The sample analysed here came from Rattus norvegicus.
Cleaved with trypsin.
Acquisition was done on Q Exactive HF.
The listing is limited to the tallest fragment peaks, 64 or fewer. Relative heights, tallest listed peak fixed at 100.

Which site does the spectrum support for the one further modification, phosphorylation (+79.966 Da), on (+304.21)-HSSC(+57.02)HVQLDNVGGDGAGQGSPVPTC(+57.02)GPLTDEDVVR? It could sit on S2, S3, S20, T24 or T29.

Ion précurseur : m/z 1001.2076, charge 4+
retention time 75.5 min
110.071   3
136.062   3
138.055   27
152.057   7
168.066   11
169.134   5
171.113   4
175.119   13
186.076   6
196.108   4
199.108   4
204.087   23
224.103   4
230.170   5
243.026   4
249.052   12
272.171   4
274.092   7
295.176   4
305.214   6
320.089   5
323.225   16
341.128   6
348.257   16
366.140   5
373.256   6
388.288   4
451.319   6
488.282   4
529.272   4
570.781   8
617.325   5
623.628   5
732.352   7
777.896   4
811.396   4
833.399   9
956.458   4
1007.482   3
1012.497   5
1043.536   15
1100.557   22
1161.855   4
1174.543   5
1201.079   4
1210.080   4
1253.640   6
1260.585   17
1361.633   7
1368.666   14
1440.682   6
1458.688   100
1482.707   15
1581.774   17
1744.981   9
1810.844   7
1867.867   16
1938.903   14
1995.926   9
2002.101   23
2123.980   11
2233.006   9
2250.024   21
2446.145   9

(+304.21)-HSSC(+57.02)HVQLDNVGGDGAGQGS(+79.97)PVPTC(+57.02)GPLTDEDVVR, modified at S20. y12 at 1361.633 and y13 at 1458.688 will fit S20 but will not fit T24. The assignment to S20 agrees with y10 at 1100.557, y11 at 1260.585 and y13 at 1458.688, while the assignment to T29 does not. Localization to S20 is in line with b10 at 1482.707, b11 at 1581.774 and b15 at 1867.867; localization to S3 is not.

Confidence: very strong
Identified fragments: 175.119 is y1 +R, 373.256 is y3 +VV, 488.282 is y4 +D, 617.325 is y5 +E, 732.352 is y6 +D, 833.399 is y7 +T, 1043.536 is y9 +PL, 1100.557 is y10 +G, 1260.585 is y11 +C(+57.02), 1361.633 is y12 +T, 1458.688 is y13 +P, 1012.497 is b6, 570.781 is b7²⁺ +Q, 1253.640 is b8 +L, 1368.666 is b9 +D, 1482.707 is b10 +N, 1581.774 is b11 +V, 1810.844 is b14 +GGD, 1867.867 is b15 +G, 1938.903 is b16 +A, 1995.926 is b17 +G, 2123.980 is b18 +Q, 1440.682 is y13-H2O, 811.396 is b12-NH3²⁺, 2250.024 is b20-H3PO4, 2446.145 is b22-H3PO4, 171.113 is int PT-CO, 199.108 is int PT, 110.071 is imm H, 305.214 is intact tag